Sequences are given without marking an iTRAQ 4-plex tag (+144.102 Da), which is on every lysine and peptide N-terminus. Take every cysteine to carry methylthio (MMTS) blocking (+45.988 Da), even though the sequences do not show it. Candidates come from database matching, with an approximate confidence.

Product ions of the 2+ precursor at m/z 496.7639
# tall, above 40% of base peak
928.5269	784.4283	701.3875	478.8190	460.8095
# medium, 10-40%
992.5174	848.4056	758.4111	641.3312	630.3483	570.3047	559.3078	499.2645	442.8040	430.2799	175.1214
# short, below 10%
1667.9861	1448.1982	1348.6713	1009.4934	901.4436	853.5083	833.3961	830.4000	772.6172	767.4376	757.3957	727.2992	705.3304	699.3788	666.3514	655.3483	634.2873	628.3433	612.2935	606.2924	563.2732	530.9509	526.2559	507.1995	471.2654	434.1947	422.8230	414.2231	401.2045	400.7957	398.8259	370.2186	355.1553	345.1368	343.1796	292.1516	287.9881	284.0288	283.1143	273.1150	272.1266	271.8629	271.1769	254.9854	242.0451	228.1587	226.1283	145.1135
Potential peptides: {"M[+15.9949]AAEAALR": "very likely"}
Modifications: oxidation on M1 | Calculated mass: 991.5243 Da | Bonds covered: 7 of 7 | Source protein: Ribose-5-phosphate isomerase A (rpiA, B5ENJ5) | Taxon: Acidithiobacillus ferrooxidans
Interpreted peaks: y1 (175.1214), y2-NH3 (271.1769), b3-CH4SO (370.2186), y4 (430.2799), y5 (559.3078), y6 (630.3483), b5 (634.2873), b6-CH4SO (641.3312), y7 (701.3875), b6 (705.3304), precursor (992.5174)

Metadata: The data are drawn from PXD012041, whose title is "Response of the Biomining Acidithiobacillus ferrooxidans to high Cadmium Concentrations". The specimen is from Acidithiobacillus ferrooxidans ATCC 53993. The study asks how the biomining acidophile Acidithiobacillus ferrooxidans ATCC 53993 copes with high cadmium concentrations. Cells grown without cadmium, cells adapted to 100 mM CdSO4 and cells given a 60 min shock in 75 mM CdSO4 were compared by iTRAQ 4-plex quantitative proteomics. The three labelled samples were pooled into one mix, which was injected three times as technical replicates. Recorded for this sample: strain: ATCC 53993; material: cells; itraq mix: control (114), adapted to 100 mM CdSO4 (115), 60 min shock in 75 mM CdSO4 (116). Digestion enzyme: trypsin. Tandem mass spectra were obtained on TripleTOF 5600.